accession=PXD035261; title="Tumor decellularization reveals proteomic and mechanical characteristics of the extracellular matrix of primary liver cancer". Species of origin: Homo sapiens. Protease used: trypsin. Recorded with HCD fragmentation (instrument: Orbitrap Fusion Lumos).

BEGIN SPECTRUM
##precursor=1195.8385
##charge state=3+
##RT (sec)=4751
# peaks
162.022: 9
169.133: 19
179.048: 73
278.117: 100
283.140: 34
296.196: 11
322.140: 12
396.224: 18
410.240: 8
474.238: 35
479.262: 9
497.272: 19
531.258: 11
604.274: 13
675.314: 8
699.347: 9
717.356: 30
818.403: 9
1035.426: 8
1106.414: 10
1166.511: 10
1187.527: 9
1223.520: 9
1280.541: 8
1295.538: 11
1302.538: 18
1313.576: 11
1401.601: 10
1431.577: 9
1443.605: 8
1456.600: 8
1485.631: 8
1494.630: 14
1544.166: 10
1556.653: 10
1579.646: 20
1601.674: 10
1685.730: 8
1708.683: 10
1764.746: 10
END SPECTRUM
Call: SAYPGQITSNM[+15.9949]FC[+57.0215]AGYLEGGKDSC[+57.0215]QGDSGGPVVC[+57.0215]
Confidence: 0.90
Mods: oxidation on M11, carbamidomethylation on C13, carbamidomethylation on C24 and carbamidomethylation on C34
Molecular formula: C148H225N41O55S4
Calculated monoisotopic mass: 3584.4953 Da
Explained intensity: 72%
Source protein: Serine protease 1 (PRSS1, P00760)
Order taken from the database: S1-Y3, P4-Q6, S9-M11, C13-G15, G19-D27, S28-G29, P31-V32
Interpreted peaks: 179.048 [y1], 278.117 [y2], 283.140 [internal PGQ], 296.196 [internal PVV], 322.140 [b3], 396.224 [internal PGQI], 474.238 [y4], 497.272 [internal PGQIT], 531.258 [y5], 604.274 [b6], 675.314 [y7], 699.347 [b7-H2O], 717.356 [b7], 818.403 [b8], 1166.511 [b11], 1313.576 [b12], 1456.600 [b13-NH3], 1556.653 [b30^2], 1579.646 [y16], 1601.674 [b15], 1708.683 [y17], 1764.746 [b16]